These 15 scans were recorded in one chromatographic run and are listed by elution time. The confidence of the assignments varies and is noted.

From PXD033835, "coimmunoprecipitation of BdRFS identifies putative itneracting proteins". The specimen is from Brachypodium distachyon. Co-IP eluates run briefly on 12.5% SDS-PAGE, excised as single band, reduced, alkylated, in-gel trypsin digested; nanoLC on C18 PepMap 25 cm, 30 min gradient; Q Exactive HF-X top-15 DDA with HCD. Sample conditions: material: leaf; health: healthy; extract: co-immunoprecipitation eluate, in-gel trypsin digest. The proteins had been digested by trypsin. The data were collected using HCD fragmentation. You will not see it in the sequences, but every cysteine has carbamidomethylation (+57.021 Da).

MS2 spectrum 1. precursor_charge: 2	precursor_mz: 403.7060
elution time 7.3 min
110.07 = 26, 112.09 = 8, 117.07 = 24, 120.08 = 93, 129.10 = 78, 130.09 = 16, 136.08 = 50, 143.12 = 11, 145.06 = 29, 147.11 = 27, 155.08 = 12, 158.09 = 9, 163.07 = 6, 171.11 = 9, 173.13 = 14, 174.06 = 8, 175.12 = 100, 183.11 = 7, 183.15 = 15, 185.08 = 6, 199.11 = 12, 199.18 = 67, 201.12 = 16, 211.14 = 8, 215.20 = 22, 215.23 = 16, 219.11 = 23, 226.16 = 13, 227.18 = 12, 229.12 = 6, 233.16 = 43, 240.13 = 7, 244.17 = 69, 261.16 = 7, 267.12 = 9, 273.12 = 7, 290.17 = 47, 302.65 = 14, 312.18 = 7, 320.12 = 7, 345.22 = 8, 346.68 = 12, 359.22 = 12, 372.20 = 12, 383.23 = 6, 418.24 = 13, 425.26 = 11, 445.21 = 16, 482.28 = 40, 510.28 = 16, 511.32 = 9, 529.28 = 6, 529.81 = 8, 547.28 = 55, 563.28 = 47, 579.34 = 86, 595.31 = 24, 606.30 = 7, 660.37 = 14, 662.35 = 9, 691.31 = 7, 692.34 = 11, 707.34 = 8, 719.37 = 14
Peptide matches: {"SGVTW[+31.9898]PK": "90%"}
Modifications: dioxidation on W5
Formula: C36H55N9O12
Mass error: +0.5 ppm
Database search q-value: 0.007
Protein: Serine hydroxymethyltransferase (LOC100843106, I1GNI8)
Protein positions: 39-45
Explained peaks: a2+ at 117.07, y1-H2O+ at 129.10, y1-NH3+ at 130.09, b2+ at 145.06, y1+ at 147.11, y2-H2O+ at 226.16, y2+ at 244.17, y3-NH3+ at 445.21, y4+ at 563.28, y5+ at 662.35, y6+ at 719.37

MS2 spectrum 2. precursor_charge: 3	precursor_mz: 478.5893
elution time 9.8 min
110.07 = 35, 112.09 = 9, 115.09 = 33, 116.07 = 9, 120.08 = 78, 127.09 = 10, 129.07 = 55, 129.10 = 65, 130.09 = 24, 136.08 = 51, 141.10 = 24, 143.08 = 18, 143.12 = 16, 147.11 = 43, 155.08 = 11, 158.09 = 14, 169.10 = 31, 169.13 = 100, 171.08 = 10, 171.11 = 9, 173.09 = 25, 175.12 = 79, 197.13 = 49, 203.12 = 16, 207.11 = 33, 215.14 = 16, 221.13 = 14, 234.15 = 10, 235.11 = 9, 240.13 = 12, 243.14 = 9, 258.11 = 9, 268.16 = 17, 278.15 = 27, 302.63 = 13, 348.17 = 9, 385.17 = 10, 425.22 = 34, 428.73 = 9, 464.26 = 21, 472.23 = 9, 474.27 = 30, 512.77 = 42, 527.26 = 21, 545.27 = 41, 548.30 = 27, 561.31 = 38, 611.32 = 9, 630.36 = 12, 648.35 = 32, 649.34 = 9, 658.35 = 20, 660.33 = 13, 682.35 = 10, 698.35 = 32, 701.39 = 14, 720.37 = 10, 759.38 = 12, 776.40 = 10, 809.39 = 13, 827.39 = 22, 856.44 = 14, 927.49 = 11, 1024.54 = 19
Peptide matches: {"SREATIQSPVW[+3.9949]R": "90%"}
Modifications: oxidation to kynurenine on W11
Formula: C61H100N20O20
Mass error: +2.6 ppm
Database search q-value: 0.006
Protein: glutamate synthase (ferredoxin) (LOC100827937, I1GRK9)
Protein positions: 336-347
Explained peaks: Imm-R-NH3 at 112.09, y1-NH3+ at 158.09, y1+ at 175.12, y2-NH3+ at 348.17, y3+ at 464.26, b5-H2O+ at 527.26, b5+ at 545.27, y4+ at 561.31, a6+ at 630.36, y5+ at 648.35, b6+ at 658.35, y6-NH3+ at 759.38, y6+ at 776.40

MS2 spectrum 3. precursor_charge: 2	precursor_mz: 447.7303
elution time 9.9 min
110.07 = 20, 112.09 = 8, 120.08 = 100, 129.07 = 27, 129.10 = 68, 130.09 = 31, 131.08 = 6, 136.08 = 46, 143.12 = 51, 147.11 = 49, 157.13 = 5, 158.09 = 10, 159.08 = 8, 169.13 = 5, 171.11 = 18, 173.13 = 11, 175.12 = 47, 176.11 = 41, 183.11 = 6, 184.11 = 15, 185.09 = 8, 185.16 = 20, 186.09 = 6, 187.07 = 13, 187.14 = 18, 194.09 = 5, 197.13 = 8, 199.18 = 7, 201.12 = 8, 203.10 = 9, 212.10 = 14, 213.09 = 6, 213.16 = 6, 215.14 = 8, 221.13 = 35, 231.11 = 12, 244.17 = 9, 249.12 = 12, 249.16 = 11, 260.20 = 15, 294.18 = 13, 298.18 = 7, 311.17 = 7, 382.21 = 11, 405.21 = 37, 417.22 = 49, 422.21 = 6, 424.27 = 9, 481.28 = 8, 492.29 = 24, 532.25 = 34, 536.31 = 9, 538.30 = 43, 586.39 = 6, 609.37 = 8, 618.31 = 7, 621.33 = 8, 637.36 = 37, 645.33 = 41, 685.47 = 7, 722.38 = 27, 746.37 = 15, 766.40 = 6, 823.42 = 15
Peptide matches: {"AGETIT[+27.9949]FK": "85%"}
Modifications: formylation on T6
Formula: C40H63N9O14
Mass error: -3.8 ppm
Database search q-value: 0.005
Protein: Plastocyanin (LOC100827604, I1H252)
Protein positions: 82-89
Explained peaks: Imm-F at 120.08, b2+ at 129.07, y1-H2O+ at 129.10, y1-NH3+ at 130.09, y1+ at 147.11, y2+ at 294.18, y3-H2O+ at 405.21, y4+ at 536.31, y6+ at 766.40, y7+ at 823.42

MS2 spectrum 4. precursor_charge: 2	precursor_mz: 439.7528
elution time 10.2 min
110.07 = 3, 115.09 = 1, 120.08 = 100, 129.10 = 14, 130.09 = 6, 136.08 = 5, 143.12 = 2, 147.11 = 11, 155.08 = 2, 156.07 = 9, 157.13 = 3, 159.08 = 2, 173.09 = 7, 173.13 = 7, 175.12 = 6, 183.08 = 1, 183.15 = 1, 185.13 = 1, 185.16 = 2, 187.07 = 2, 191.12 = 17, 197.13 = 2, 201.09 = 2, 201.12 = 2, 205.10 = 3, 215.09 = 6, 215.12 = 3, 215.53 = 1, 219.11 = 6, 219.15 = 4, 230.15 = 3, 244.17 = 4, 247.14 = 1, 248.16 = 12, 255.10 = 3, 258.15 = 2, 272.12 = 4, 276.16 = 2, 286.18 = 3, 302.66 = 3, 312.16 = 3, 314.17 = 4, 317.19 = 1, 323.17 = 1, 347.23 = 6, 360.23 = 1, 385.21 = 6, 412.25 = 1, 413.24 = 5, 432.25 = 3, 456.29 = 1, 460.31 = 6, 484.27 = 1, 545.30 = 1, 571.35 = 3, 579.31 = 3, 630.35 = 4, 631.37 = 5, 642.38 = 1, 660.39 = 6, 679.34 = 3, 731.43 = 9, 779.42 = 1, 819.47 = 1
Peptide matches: {"FK[+27.9949]DLVTK": "85%"}
Modifications: formylation on K2
Formula: C41H67N9O12
Mass error: +0.1 ppm
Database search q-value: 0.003
Protein: Plus3 domain-containing protein (LOC100821735, I1IHW2)
Protein positions: 213-219
Explained peaks: Imm-F at 120.08, y1-H2O+ at 129.10, y1-NH3+ at 130.09, y1+ at 147.11, internal VT-CO at 173.13, internal VT at 201.12, y2-H2O+ at 230.15, y2+ at 248.16, internal K[+27.9949]D at 272.12, y3+ at 347.23, internal K[+27.9949]DL at 385.21, y4+ at 460.31, internal K[+27.9949]DLV at 484.27, y6+ at 731.43

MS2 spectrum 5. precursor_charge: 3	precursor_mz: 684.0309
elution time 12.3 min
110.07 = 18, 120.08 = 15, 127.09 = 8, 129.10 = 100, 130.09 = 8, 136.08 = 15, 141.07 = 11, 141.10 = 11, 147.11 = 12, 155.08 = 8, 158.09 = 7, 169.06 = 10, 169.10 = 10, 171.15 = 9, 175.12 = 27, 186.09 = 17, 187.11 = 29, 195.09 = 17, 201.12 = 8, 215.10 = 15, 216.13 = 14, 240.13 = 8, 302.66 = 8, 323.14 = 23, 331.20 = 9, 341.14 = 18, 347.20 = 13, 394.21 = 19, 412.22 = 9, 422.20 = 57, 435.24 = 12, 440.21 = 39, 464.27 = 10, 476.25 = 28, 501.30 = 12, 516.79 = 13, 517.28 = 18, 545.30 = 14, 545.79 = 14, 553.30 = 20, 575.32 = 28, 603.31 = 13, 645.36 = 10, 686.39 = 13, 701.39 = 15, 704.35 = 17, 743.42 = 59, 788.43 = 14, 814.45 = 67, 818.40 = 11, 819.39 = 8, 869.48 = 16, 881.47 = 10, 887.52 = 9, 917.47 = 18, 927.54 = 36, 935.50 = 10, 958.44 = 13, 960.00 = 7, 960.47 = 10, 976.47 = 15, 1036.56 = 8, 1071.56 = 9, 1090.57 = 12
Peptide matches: {"SKPISHGPSSPDTLLQDAAK picked at isotope +1": "60%"}
Explained peaks: Imm-H at 110.07, y1-H2O+ at 129.10, y1-NH3+ at 130.09, y1+ at 147.11, y2-NH3+ at 201.12, b2+ at 216.13, b8-NH3++ at 394.21, y6+ at 645.36, y18++ at 917.47, y10+ at 1071.56

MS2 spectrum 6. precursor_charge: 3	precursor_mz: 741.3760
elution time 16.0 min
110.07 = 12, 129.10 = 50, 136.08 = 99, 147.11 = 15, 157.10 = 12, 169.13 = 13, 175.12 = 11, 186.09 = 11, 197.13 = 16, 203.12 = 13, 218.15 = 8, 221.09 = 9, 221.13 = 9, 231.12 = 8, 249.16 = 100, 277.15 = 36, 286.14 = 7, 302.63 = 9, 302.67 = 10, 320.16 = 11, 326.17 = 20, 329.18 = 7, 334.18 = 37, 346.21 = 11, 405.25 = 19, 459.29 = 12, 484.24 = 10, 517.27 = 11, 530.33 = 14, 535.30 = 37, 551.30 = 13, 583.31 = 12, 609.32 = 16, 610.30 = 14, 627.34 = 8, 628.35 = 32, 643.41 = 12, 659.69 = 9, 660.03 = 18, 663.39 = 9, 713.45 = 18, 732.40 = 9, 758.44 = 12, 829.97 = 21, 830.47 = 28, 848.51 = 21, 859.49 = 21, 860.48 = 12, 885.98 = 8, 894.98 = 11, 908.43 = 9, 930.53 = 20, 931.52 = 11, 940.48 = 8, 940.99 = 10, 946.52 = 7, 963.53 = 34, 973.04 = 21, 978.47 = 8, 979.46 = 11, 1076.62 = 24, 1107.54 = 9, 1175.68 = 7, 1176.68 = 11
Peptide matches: {"VMIHQ[+0.9840]PSGGAQGQATDIAIQAK": "85%", "VMIHQPSGGAQ[+0.9840]GQATDIAIQAK": "5%"}
Positional isomers that this scan does not fully resolve.
Modifications: deamidation on Q5
Formula: C94H156N28O32S
Mass error: -4.5 ppm
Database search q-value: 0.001
Protein: ATP-dependent Clp protease proteolytic subunit (LOC100822145, I1IBV3)
Protein positions: 195-216
Explained peaks (top candidate): Imm-H at 110.07, y1-H2O+ at 129.10, y1+ at 147.11, a2+ at 203.12, y2+ at 218.15, b2+ at 231.12, y3-NH3+ at 329.18, y3+ at 346.21, y4+ at 459.29, y5+ at 530.33, b5+ at 610.30, y6+ at 643.41, y7+ at 758.44, y8+ at 859.49, b9+ at 908.43, y9+ at 930.53, b10+ at 979.46, b11+ at 1107.54

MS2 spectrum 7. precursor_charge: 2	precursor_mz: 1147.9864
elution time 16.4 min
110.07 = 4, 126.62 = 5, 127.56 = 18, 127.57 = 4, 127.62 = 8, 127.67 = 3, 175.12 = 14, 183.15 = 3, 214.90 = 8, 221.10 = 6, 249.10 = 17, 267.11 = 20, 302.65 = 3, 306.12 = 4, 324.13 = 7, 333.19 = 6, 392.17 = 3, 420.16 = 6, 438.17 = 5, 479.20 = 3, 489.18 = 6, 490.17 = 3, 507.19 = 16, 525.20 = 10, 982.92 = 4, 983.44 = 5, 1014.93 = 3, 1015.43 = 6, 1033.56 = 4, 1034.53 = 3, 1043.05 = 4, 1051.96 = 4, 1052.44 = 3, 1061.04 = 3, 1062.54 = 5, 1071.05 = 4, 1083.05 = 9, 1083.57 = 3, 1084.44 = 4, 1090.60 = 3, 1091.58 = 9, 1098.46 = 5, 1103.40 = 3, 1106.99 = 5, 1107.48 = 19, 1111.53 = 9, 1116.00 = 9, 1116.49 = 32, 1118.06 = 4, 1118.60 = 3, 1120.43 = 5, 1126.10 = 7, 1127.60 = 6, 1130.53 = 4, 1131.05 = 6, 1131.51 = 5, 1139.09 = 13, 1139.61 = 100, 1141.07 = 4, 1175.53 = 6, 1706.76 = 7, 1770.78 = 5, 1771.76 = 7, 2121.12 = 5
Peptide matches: {"EHGNSPGYYDGRYW[+31.9898]TM[+15.9949]WK": "35%"}
Explained peaks: Imm-H at 110.07, b2-H2O+ at 249.10, b2+ at 267.11, b3-H2O+ at 306.12, b3+ at 324.13, y2+ at 333.19, b4-H2O+ at 420.16, b4+ at 438.17, b5-H2O+ at 507.19, b5+ at 525.20, y16++ at 1014.93, y16++ M+1 at 1015.43, b10-NH3+ at 1103.40, y8-CH4SO+ at 1111.53, b10+ at 1120.43, y8+ at 1175.53, y13-CH4SO+ at 1706.76

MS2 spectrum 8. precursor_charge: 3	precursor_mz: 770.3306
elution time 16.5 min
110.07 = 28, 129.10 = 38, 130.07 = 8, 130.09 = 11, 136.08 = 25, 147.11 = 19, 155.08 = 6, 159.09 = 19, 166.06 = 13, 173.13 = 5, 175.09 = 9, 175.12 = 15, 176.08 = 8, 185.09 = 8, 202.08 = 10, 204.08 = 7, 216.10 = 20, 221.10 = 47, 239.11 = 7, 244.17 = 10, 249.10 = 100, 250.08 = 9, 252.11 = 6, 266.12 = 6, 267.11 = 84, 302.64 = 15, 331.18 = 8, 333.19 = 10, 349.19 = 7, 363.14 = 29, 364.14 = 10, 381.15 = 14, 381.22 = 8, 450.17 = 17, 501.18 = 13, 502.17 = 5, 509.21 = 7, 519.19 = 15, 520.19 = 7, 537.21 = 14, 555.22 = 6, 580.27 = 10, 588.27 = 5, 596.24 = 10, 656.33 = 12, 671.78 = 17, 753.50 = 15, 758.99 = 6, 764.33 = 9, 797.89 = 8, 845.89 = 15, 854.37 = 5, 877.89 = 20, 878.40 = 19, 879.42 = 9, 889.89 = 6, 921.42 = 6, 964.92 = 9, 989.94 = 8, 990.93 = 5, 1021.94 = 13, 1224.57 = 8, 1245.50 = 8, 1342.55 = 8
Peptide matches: {"EHNSSPGYYDGRYW[+31.9898]TMWK": "25%", "EHNSSPGYYDGRYWTM[+31.9898]WK": "10%"}
Positional isomers that this scan does not fully resolve.
Explained peaks (top candidate): Imm-H at 110.07, y1-H2O+ at 129.10, y1-NH3+ at 130.09, Imm-Y at 136.08, y1+ at 147.11, internal PG at 155.08, Imm-W at 159.09, internal SP at 185.09, internal NS at 202.08, a2+ at 239.11, b2-H2O+ at 249.10, internal HN at 252.11, b2+ at 267.11, y2+ at 333.19, b3-H2O+ at 363.14, b3+ at 381.15, b4-H2O+ at 450.17, b9-H2O++ at 509.21, b5-H2O+ at 537.21, b5+ at 555.22, y8++ at 580.27, internal PGYYD at 596.24, precursor-H2O+++ at 764.33, y13++ at 877.89, y15++ at 964.92, y16++ at 1021.94

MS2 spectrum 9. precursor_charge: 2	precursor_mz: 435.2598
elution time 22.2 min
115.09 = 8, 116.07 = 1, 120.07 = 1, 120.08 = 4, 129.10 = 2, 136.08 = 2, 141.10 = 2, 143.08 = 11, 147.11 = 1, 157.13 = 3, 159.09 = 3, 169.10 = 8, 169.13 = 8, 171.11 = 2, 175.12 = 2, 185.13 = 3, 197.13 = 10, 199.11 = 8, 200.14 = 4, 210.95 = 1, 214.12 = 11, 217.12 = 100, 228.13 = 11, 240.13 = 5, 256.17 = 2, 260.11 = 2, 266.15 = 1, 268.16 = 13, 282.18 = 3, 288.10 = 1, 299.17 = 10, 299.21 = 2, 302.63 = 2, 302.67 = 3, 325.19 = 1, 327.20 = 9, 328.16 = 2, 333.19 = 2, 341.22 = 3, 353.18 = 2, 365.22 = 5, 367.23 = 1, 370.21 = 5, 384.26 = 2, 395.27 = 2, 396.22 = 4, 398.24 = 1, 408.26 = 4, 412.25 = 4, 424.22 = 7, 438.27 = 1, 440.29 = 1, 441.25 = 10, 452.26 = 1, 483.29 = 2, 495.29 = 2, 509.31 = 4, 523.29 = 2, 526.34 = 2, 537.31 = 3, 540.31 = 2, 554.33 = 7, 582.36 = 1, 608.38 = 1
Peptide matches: {"AAALNIVPT": "99%"}
Modifications: none
Formula: C39H68N10O12
Mass error: +3.7 ppm
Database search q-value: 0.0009
Explained peaks: a2+ at 115.09, y1+ at 120.07, b2+ at 143.08, internal AL-CO at 157.13, internal VP-CO at 169.13, internal AL at 185.13, internal VP at 197.13, y2-H2O+ at 199.11, internal LN-CO at 200.14, b3+ at 214.12, y2+ at 217.12, internal LN at 228.13, internal AAL at 256.17, internal ALN at 299.17, a4+ at 299.21, b4+ at 327.20, internal LNI at 341.22, internal AALN at 370.21, internal ALNI at 412.25, b5-NH3+ at 424.22, internal LNIV at 440.29, b5+ at 441.25, a6+ at 526.34, b6-NH3+ at 537.31, b6+ at 554.33

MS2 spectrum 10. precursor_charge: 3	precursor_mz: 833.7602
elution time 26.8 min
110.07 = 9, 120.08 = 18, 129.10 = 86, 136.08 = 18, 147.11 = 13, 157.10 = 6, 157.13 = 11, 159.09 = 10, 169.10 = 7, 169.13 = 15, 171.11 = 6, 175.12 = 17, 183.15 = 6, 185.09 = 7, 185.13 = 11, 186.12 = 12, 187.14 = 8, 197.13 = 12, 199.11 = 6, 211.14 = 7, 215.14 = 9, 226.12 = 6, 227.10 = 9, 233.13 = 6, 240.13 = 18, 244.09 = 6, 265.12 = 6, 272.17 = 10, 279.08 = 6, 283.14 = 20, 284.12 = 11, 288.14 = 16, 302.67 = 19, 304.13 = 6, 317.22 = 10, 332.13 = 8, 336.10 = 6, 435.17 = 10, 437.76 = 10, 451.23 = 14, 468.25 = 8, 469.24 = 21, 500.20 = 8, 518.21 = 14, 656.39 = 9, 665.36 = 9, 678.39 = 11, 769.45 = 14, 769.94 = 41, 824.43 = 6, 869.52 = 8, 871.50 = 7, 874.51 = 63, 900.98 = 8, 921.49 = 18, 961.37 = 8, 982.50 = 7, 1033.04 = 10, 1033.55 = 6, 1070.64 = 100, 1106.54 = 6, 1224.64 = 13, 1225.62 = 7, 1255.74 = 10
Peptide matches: {"VGMM[+15.9949]TYFDPAN[+0.9840]GKPVPVTVVGFR": "55%", "VGM[+15.9949]MTYFDPAN[+0.9840]GKPVPVTVVGFR": "30%"}
Positional isomers that this scan does not fully resolve.
Protein: Large ribosomal subunit protein uL3c (LOC100835651, A0A0Q3J4F2)
Protein positions: 48-70
Explained peaks (top candidate): Imm-F at 120.08, a2+ at 129.10, Imm-Y at 136.08, b2+ at 157.10, internal PA at 169.10, internal PV-CO at 169.13, y1+ at 175.12, internal GK at 186.12, internal PV at 197.13, internal AN[+0.9840]G at 244.09, internal TY at 265.12, internal MM[+15.9949] at 279.08, internal DPA at 284.12, b3+ at 288.14, internal GMM[+15.9949] at 336.10, b4+ at 435.17, y8++ at 437.76, internal PAN[+0.9840]GK at 469.24, b5-H2O+ at 518.21, y6+ at 678.39, y15++ at 769.94, y8+ at 874.51, y17++ at 900.98, b8+ at 961.37, y18++ at 982.50, y19++ at 1033.04, y10+ at 1070.64, y20++ at 1106.54, y12+ at 1255.74

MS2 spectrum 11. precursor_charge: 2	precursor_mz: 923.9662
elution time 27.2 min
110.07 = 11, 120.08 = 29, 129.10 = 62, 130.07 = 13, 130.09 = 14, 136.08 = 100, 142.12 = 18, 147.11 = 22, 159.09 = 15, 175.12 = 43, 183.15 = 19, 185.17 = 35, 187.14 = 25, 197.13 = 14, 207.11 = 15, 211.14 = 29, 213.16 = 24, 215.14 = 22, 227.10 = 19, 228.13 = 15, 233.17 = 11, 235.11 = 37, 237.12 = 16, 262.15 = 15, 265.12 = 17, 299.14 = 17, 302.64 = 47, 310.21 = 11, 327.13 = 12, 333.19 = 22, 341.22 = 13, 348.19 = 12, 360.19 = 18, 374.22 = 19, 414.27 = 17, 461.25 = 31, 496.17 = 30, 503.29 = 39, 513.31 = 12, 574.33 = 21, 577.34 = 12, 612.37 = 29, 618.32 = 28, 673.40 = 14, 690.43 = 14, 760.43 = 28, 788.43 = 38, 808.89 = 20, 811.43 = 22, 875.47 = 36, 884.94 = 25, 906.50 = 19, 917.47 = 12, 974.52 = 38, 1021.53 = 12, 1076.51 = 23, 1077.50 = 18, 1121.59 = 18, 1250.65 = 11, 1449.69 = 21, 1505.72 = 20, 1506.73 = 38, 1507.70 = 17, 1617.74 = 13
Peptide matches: {"IVQGPDDFVDSVLSAQR picked at isotope +1": "50%", "IVQ[+0.9840]GPDDFVDSVLSAQR": "40%"}
The extra dalton could be deamidation or an isotope peak.
Protein: Methylcrotonoyl-CoA carboxylase subunit alpha, mitochondrial (LOC100828042, I1IGN6)
Protein positions: 207-223
Explained peaks (top candidate): Imm-F at 120.08, y1+ at 175.12, a2+ at 185.17, b2+ at 213.16, b3+ at 341.22, y3+ at 374.22, y4+ at 461.25, y5+ at 574.33, y6+ at 673.40, y7+ at 760.43, y15-NH3++ at 808.89, y8+ at 875.47, y9+ at 974.52, y10+ at 1121.59, y14+ at 1505.72, y14+ M+1 at 1506.73

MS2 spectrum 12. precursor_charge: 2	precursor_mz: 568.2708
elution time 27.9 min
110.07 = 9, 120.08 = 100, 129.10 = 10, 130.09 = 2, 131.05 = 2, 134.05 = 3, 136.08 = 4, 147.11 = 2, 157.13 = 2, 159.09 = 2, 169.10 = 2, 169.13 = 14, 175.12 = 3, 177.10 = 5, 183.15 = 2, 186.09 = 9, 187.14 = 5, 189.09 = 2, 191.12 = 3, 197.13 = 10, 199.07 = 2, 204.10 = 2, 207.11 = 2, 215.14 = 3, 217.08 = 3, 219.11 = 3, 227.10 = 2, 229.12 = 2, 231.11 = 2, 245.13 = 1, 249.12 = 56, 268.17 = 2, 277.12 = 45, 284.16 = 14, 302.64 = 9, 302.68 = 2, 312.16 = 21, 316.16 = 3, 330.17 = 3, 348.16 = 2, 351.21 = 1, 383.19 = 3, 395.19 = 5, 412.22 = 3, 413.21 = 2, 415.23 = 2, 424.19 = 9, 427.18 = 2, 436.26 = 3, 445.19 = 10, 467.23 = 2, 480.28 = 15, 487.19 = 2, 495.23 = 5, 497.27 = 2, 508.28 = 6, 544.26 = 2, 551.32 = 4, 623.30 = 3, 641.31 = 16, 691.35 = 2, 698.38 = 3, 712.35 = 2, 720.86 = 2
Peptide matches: {"FEFAPVDT[-18.0106]ID": "40%", "FEFAPVDTID[-18.0106]": "35%", "FEFAPVD[-18.0106]TID": "15%"}
Positional isomers that this scan does not fully resolve.
Explained peaks (top candidate): Imm-F at 120.08, y1+ at 134.05, internal AP at 169.10, internal PV-CO at 169.13, internal FA-CO at 191.12, internal PV at 197.13, internal DT[-18.0106] at 199.07, internal FA at 219.11, y2-H2O+ at 229.12, a2+ at 249.12, internal APV at 268.17, b2+ at 277.12, y3-H2O+ at 312.16, internal FAP at 316.16, y3+ at 330.17, internal EFA at 348.16, internal APVD at 383.19, internal PVDT[-18.0106] at 395.19, internal FAPV at 415.23, b3+ at 424.19, y4-H2O+ at 427.18, y4+ at 445.19, a4+ at 467.23, b4+ at 495.23, internal PVDT[-18.0106]I at 508.28, y5+ at 544.26, y6-H2O+ at 623.30, y6+ at 641.31, b6+ at 691.35, y7+ at 712.35

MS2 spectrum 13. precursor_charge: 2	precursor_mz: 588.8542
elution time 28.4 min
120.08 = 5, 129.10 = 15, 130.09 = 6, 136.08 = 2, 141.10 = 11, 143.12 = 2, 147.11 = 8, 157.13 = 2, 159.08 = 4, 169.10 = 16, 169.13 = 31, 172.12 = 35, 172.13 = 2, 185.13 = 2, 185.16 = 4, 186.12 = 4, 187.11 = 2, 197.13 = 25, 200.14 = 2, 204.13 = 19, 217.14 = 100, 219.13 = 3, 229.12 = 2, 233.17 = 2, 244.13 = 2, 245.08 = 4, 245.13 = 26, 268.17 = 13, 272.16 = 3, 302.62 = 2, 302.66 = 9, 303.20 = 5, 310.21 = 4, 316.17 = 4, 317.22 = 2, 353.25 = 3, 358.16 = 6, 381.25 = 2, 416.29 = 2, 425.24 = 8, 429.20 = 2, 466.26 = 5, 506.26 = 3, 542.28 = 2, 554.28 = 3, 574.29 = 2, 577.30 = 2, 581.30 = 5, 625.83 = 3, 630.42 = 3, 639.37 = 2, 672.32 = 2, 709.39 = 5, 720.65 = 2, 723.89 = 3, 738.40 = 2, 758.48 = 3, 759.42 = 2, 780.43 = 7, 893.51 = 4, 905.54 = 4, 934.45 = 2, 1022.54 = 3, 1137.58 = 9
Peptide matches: {"TGLFQTIVGLK": "80%", "TGLFQTIVLGK": "10%"}
Two adjacent residues could be the other way round.
Explained peaks (top candidate): Imm-F at 120.08, y1-H2O+ at 129.10, y1-NH3+ at 130.09, y1+ at 147.11, b2+ at 159.08, b3+ at 272.16, y3+ at 317.22, y4+ at 416.29, y6+ at 630.42, y7+ at 758.48, y8+ at 905.54

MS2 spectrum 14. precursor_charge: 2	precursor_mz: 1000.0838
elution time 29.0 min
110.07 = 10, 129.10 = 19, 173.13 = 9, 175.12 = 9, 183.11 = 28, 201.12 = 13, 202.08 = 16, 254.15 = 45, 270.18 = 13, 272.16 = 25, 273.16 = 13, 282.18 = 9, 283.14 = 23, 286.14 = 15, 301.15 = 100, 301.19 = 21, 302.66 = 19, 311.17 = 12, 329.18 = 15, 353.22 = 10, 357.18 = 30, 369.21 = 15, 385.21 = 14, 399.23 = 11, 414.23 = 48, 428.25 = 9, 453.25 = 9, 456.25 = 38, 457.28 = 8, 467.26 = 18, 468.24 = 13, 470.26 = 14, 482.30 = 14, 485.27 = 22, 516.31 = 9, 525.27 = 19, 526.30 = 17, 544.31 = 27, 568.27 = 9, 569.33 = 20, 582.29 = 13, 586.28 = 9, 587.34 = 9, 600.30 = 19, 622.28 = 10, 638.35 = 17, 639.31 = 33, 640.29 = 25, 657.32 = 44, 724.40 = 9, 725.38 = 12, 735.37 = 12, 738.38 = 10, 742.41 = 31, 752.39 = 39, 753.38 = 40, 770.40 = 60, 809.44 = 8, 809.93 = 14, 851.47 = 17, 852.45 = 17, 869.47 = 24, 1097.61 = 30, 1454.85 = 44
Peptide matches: {"SKQTVPTSIELVDIAGLVK picked at isotope +1": "30%", "AAVATAVLLNRRM[+15.9949]GASLLR": "25%"}
The fragments do not clearly separate these candidates.
Explained peaks (top candidate): y1-H2O+ at 129.10, a5+ at 516.31, b5-H2O+ at 526.30, b5+ at 544.31, b7-H2O+ at 724.40, b7-NH3+ at 725.38, b7+ at 742.41, y14+ at 1454.85

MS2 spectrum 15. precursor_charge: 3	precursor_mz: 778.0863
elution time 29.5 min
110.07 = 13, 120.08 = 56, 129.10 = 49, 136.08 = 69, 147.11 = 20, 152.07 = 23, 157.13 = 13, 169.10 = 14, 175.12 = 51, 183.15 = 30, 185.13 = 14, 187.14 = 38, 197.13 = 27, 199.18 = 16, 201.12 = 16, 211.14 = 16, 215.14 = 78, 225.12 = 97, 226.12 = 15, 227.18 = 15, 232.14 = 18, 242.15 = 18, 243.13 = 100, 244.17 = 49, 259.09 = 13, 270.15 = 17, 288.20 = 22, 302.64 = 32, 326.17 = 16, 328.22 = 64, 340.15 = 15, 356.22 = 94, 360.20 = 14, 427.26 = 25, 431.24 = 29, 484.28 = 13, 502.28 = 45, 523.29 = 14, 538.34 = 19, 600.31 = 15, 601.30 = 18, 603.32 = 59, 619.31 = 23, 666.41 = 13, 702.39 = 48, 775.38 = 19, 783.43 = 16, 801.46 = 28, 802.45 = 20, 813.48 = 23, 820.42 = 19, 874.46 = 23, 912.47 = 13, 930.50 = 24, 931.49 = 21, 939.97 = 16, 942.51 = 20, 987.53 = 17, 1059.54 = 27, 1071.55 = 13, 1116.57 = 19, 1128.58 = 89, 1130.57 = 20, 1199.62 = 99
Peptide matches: {"QLDYVPATISALEEVVTAAQGR picked at isotope +1": "99%"}
Modifications: none
Formula: C102H167N27O35
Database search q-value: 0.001
Protein: (S)-2-hydroxy-acid oxidase (LOC100842068, I1GMI4)
Protein positions: 259-280
Explained peaks: Imm-Y at 136.08, y1+ at 175.12, b2-NH3+ at 225.12, y2+ at 232.14, b2+ at 242.15, internal PAT at 270.15, b3-NH3+ at 340.15, y3+ at 360.20, y4+ at 431.24, y5+ at 502.28, b5-H2O+ at 601.30, y6+ at 603.32, b5+ at 619.31, y7+ at 702.39, y8+ at 801.46, y9+ at 930.50, y10+ at 1059.54